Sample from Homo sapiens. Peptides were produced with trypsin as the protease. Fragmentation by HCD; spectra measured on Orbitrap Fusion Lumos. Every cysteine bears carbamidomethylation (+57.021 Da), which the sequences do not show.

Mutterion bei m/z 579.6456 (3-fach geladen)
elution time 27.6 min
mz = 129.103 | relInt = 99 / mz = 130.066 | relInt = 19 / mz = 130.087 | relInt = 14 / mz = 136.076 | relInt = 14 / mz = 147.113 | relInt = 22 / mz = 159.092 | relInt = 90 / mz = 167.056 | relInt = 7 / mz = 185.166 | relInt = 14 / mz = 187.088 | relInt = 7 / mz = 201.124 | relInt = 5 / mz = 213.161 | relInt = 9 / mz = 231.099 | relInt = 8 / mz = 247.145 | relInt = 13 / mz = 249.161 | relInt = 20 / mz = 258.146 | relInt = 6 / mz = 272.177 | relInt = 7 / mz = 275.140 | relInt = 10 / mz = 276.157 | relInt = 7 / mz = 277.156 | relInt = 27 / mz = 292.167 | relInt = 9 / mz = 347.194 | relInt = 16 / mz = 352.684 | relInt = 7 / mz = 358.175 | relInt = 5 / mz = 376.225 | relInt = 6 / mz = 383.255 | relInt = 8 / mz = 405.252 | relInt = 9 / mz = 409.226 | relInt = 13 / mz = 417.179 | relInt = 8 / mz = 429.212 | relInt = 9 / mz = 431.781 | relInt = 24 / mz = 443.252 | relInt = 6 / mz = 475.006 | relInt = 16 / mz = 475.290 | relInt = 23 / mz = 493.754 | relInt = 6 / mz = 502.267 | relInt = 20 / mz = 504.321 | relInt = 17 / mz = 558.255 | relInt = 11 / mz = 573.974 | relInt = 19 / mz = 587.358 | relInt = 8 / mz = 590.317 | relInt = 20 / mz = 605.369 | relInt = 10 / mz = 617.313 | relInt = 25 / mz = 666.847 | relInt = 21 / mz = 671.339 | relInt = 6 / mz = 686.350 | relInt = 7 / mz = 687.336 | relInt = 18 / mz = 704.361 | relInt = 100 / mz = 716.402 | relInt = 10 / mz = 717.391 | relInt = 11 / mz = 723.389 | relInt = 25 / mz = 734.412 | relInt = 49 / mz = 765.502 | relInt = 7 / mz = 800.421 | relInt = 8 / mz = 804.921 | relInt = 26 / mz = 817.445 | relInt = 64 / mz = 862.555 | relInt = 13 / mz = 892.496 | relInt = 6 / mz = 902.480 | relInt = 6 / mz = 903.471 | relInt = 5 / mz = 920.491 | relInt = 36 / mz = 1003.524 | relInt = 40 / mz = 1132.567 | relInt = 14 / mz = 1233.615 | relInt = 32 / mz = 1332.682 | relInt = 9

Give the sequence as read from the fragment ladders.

Precursor m/z 579.6456 at 3+ works out to 1735.915 Da neutral mass.

y ions in order from the C-terminus, measured from water plus a proton (19.018):
y1 147.113: +128.095 = K
y2 276.157: +129.044 = E
y3 347.194: +71.037 = A
y4 475.290: +128.096 = K
y5 590.317: +115.027 = D
y6 704.361: +114.044 = N
y7 817.445: +113.084 = L/I
y8 1003.524: +186.079 = W
y9 1132.567: +129.043 = E
y10 1233.615: +101.048 = T
y11 1332.682: +99.067 = V
Mass difference, last y ion to MH+: 404.24 = a gap, not read here

The b series goes from the N-terminus, and its starting value is a proton (1.007):
b2 292.167: +291.160 = a gap that may be K + Y (this step gives no order)
b3 405.252: +113.085 = L/I
b4 504.321: +99.069 = V
b5 605.369: +101.048 = T
b6 734.412: +129.043 = E
b7 920.491: +186.079 = W

What the steps support is [291.160]LVTEWLNDKAEK; they leave the rest open. Any L could be I.

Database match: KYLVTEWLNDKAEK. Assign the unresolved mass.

291.160 Da is KY, whose residues add up to 291.158.
The peptide's calculated mass is 1735.914 Da.

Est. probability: 0.99
Ion assignments: {"129.103": "y1-H2O", "130.087": "y1-NH3", "136.076": "immonium Y", "147.113": "y1", "159.092": "immonium W", "185.166": "internal LV-CO", "201.124": "internal VT", "213.161": "internal LV", "231.099": "internal TE", "249.161": "internal YL-CO", "258.146": "y2-H2O", "275.140": "b2-NH3", "276.157": "y2", "277.156": "internal YL", "292.167": "b2", "347.194": "y3", "352.684": "y6^2", "358.175": "internal NDK", "376.225": "internal YLV", "405.252": "b3", "409.226": "y7^2", "417.179": "internal TEW", "429.212": "internal EWL", "443.252": "internal LVTE", "475.290": "y4", "493.754": "y8-NH3^2", "502.267": "y8^2", "504.321": "b4", "573.974": "prec-NH3^3", "587.358": "b5-H2O", "590.317": "y5", "605.369": "b5", "617.313": "y10^2", "666.847": "y11^2", "686.350": "y6-H2O", "687.336": "y6-NH3", "704.361": "y6", "716.402": "b6-H2O", "717.391": "b6-NH3", "723.389": "y12^2", "734.412": "b6", "800.421": "y7-NH3", "804.921": "y13^2", "817.445": "y7", "892.496": "a7", "902.480": "b7-H2O", "903.471": "b7-NH3", "920.491": "b7", "1003.524": "y8", "1132.567": "y9", "1233.615": "y10", "1332.682": "y11"}